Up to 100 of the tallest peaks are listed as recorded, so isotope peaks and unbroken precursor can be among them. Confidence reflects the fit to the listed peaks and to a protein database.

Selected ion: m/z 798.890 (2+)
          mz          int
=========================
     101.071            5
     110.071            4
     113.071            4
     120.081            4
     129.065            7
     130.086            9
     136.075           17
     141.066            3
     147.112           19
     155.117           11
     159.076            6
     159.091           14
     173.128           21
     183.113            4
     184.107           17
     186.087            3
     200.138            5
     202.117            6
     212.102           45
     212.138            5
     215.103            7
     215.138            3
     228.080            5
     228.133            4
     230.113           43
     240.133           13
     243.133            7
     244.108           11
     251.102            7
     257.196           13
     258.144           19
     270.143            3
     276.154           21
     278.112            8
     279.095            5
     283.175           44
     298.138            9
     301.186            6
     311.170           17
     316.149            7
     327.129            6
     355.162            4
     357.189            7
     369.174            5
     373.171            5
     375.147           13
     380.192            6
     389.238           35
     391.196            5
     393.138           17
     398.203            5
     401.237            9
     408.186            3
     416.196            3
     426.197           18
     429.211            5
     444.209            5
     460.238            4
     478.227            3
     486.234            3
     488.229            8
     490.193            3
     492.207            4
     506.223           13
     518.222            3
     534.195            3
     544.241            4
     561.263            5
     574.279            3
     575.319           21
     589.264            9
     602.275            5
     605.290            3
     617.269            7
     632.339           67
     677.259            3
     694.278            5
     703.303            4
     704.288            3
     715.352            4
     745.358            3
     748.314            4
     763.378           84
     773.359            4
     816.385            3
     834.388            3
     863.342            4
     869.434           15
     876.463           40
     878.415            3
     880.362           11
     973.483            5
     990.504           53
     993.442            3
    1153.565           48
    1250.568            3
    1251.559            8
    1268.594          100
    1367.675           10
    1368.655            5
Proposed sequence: AGTVDYNIMGWLEK
Assignment confidence: 0.99
Could also be: nothing close
Formula: C72H109N17O22S
Cleavages seen: 12 of 13
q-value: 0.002
Protein: Myosin-6 (Myh6, Q02566)
Residues: 584-597
Taxon: Mus musculus
Observed mass: 1595.765 Da
Specificity: one end was not made by the enzyme
Residues the ladder does not order: A1-G2
Fragment ions:
  1268.59 y10
  763.38 y6
  632.34 y5
  990.50 y8
  1153.57 y9
  212.10 b3-H2O
  230.11 b3
  876.46 y7
  389.24 y3
  575.32 y4
  276.15 y2
  147.11 y1
  258.14 y2-H2O
  426.20 b5-H2O
  311.17 b4-H2O
  136.08 Imm-Y
  393.14 internal-DYN
  159.09 Imm-W
  506.22 internal-DYNI
  375.15 internal-MGW
  244.11 internal-GW
  589.26 b6-H2O
  130.09 y1-NH3
  298.14 internal-TVD-H2O
  278.11 internal-YN
  488.23 internal-IMGW
  1251.56 y10-NH3
  316.15 internal-TVD
  357.19 internal-GWL
  251.10 internal-DY-CO
  129.07 b2
  243.13 internal-LE
  215.10 internal-VD
  159.08 internal-GT
  202.12 a3
  279.10 internal-DY
  973.48 y8-NH3
  444.21 b5
  101.07 a2
  373.17 internal-GTVD
  391.20 internal-YNI
  200.14 internal-NI-CO
  429.21 internal-WLE
  228.13 internal-NI
  703.30 b7-H2O
  492.21 internal-VDYN
  816.39 b8-H2O
  704.29 b7-NH3
  215.14 internal-LE-CO
  416.20 internal-NIMG
  486.23 internal-GWLE
  141.07 internal-GT-H2O

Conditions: The sample under study is from Mus musculus. Experimental condition: material: heart. The protease here was trypsin. Acquisition was done on Q Exactive.